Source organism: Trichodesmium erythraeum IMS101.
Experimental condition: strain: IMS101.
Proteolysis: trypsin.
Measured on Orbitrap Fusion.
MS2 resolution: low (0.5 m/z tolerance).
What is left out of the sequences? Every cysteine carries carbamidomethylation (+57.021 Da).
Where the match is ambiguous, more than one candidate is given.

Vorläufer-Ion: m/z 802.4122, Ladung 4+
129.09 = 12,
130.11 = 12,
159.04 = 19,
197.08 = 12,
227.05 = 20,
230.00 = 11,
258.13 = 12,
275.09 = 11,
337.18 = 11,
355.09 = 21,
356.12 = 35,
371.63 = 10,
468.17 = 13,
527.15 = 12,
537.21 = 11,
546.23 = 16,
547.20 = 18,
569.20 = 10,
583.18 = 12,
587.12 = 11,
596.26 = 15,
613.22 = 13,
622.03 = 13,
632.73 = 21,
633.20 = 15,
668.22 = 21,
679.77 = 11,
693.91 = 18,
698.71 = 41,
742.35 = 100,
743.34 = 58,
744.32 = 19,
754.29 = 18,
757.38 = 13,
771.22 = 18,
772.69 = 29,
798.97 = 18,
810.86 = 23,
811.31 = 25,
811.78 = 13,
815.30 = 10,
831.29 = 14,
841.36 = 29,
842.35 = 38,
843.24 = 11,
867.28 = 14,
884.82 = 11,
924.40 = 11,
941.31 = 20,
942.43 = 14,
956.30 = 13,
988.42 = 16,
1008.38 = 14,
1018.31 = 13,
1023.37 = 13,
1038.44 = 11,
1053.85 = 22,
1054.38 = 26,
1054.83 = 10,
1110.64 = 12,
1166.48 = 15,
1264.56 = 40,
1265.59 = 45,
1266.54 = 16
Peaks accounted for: imm. W 159.04; y2-NH3 258.13; y2 275.09; b3 356.12; y7^2 371.63; b4-NH3 468.17; y5 546.23; b10^2 583.18; b11^2 632.73; y7 742.35; y7 iso1 743.34; b14^2 810.86; y8 841.36; y9 988.42; b18^2 1018.31; b19^2 1053.85; b11 1264.56
ID: VKQELMEHGLVPEEWGGDAIM(ox)VPVSAIQK
Posterior probability: 0.99
Lower-ranked matches: none in contention
Formula: C142H228N36O44S2 | Precursor error: +1.4 ppm | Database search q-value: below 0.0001 | Source protein: Translation initiation factor IF-2 (infB, Q10XM3) | Species: Trichodesmium erythraeum | Stretches of unproven order: V1-Q3, E4-L10, P12-E14, W15-D18, P23-V24, S25-I27, Q28-K29